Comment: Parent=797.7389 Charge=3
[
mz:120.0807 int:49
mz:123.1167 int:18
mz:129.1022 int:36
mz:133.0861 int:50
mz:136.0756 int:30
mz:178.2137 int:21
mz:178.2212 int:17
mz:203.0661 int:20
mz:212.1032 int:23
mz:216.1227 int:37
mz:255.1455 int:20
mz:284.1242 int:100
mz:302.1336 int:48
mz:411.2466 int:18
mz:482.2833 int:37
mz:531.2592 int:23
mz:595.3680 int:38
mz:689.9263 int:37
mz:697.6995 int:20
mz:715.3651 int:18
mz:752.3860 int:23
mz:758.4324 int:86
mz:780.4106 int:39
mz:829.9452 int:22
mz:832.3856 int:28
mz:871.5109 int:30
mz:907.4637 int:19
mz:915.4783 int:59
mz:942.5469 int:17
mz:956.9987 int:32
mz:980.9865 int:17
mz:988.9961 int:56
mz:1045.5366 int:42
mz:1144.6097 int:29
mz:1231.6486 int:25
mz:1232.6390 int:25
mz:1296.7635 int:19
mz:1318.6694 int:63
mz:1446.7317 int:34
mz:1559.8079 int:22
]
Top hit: DSVIM(ox)GNVLQSSSDAIYLARHV (confidence 99%)
Modified residues: oxidation on M5 | Chemical formula: C102H167N29O35S | Monoisotopic mass: 2390.1900 Da | Precursor error: +2.0 ppm | Explained intensity: 66% | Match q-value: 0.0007 | Taxon: Homo sapiens | Measured neutral mass: 2390.195 Da | Order taken from the database: D1-S2, G6-N7, S13-D14, H21-V22
Fragment assignments:
[
mz:120.0807 int:49 ?
mz:123.1167 int:18 ?
mz:129.1022 int:36 ?
mz:133.0861 int:50 ?
mz:136.0756 int:30 imm Y
mz:178.2137 int:21 ?
mz:178.2212 int:17 ?
mz:203.0661 int:20 b2
mz:212.1032 int:23 ?
mz:216.1227 int:37 ?
mz:255.1455 int:20 y2
mz:284.1242 int:100 b3-H2O
mz:302.1336 int:48 b3
mz:411.2466 int:18 y3
mz:482.2833 int:37 y4
mz:531.2592 int:23 ?
mz:595.3680 int:38 y5
mz:689.9263 int:37 ?
mz:697.6995 int:20 ?
mz:715.3651 int:18 ?
mz:752.3860 int:23 ?
mz:758.4324 int:86 y6
mz:780.4106 int:39 y14^2
mz:829.9452 int:22 y15^2
mz:832.3856 int:28 b8
mz:871.5109 int:30 y7
mz:907.4637 int:19 ?
mz:915.4783 int:59 y17^2
mz:942.5469 int:17 y8
mz:956.9987 int:32 y18-CH4SO^2
mz:980.9865 int:17 ?
mz:988.9961 int:56 y18^2
mz:1045.5366 int:42 y19^2
mz:1144.6097 int:29 y10
mz:1231.6486 int:25 y11
mz:1232.6390 int:25 ?
mz:1296.7635 int:19 ?
mz:1318.6694 int:63 y12
mz:1446.7317 int:34 y13
mz:1559.8079 int:22 y14
]

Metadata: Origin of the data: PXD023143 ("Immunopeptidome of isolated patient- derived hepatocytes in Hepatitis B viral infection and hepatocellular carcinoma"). organism=Homo sapiens. The sample: extract: HLA-I bound peptides (immunoprecipitation). Was there a digestion step? No, the peptides were measured without protease treatment. Tandem mass spectra were obtained on Orbitrap Fusion Lumos by means of HCD fragmentation.